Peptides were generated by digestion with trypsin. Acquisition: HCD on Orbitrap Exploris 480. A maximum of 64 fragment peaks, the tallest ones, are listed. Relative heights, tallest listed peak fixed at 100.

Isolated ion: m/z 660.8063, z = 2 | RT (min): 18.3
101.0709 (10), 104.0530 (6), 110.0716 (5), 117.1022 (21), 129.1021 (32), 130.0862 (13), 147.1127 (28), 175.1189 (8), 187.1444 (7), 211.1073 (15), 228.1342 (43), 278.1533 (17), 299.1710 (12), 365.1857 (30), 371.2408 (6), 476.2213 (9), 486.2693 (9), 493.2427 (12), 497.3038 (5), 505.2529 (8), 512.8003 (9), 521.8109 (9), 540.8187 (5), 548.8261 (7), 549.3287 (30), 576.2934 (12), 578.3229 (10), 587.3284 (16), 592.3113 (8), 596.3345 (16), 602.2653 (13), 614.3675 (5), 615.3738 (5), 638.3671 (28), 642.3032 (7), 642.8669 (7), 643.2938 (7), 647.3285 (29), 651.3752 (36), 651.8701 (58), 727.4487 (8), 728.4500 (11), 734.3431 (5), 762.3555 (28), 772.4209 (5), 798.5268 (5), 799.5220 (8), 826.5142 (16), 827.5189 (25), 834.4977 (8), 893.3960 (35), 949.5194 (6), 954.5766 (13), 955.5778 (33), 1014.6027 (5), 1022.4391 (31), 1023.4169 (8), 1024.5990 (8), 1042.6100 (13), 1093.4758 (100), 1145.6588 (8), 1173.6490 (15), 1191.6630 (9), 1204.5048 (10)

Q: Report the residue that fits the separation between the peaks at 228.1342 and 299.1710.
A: The residue mass of alanine (A) is 71.0371, which matches the gap of 71.0368.

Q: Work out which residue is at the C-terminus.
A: The residue is arginine (R).

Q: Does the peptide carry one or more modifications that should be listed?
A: No, nothing to report.

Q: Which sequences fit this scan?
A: VQAEMDAAMQAR
Confidence in the match: 0.99

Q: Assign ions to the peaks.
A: 101.0709 immonium Q | 104.0530 immonium M | 175.1189 y1 | 211.1073 b2-NH3 | 228.1342 b2 | 299.1710 b3 | 505.2529 y4 | 576.2934 y5 | 602.2653 y11-H2O++ | 647.3285 y6 | 762.3555 y7 | 893.3960 y8 | 1022.4391 y9 | 1093.4758 y10 | 1204.5048 y11-NH3
Likely interfering peptide: TLRDKLVQSMK (2+), giving 147.1127 y1 | 278.1533 y2 | 365.1857 y3 | 371.2408 b3 | 486.2693 b4 | 493.2427 y4 | 592.3113 y5 | 727.4487 b6 | 826.5142 b7 | 954.5766 b8